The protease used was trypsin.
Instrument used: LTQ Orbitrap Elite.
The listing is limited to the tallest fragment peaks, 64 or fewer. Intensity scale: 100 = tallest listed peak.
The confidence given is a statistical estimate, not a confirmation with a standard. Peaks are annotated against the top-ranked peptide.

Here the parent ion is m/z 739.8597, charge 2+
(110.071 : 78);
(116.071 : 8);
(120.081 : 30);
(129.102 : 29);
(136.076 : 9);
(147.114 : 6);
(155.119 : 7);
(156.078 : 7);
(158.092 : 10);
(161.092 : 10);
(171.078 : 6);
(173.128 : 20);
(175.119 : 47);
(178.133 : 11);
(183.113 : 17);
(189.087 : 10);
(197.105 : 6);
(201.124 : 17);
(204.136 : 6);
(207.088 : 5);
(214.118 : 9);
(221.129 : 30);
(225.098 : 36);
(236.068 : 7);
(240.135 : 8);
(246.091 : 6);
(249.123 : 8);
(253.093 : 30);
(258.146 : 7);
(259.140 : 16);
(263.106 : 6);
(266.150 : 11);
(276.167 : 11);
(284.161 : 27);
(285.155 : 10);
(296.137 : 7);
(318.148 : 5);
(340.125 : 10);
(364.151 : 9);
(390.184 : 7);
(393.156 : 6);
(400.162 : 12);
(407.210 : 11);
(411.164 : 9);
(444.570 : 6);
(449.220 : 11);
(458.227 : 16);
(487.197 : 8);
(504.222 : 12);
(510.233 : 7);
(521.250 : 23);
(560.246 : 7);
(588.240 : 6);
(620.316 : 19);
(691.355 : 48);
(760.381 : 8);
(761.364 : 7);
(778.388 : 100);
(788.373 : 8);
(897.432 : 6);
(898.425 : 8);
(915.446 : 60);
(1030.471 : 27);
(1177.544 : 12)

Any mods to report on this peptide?
None to report.

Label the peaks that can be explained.
y7 = 778.39 | imm(H) = 110.07 | y8 = 915.45 | y6 = 691.36 | y1 = 175.12 | HS internal = 225.10 | imm(F) = 120.08 | TF-28 internal = 221.13 | DH internal = 253.09 | b3-18 = 284.16 | y9 = 1030.47 | y4 = 521.25 | a2 = 173.13 | y5 = 620.32 | b2-18 = 183.11 | b2 = 201.12 | y8^2 = 458.23 | y2-17 = 259.14 | y4-17 = 504.22 | y10 = 1177.54 | FDH internal = 400.16 | y2 = 276.17 | y8-18^2 = 449.22 | y3 = 407.21 | DHS internal = 340.13 | ST internal = 189.09 | AVN internal = 285.16 | ST-28 internal = 161.09 | y1-17 = 158.09 | DHSA internal = 411.16 | VN internal = 214.12 | TFD internal = 364.15 | y7-18 = 760.38 | SAV-18 internal = 240.14 | FDHS internal = 487.20 | TF internal = 249.12 | y8-17 = 898.43 | y3-17 = 390.18 | y7-17 = 761.36 | HSA internal = 296.14 | SAV internal = 258.15 | ST-18 internal = 171.08 | HS-28 internal = 197.11 | NM internal = 246.09 | y8-18 = 897.43 | HS-18 internal = 207.09

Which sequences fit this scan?
1. LSTFDHSAVNMTR - confident

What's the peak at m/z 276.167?
The ion y2 gives the peak at m/z 276.167; it corresponds to the last 2 residues (TR), charge 1+.

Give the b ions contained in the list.
b2.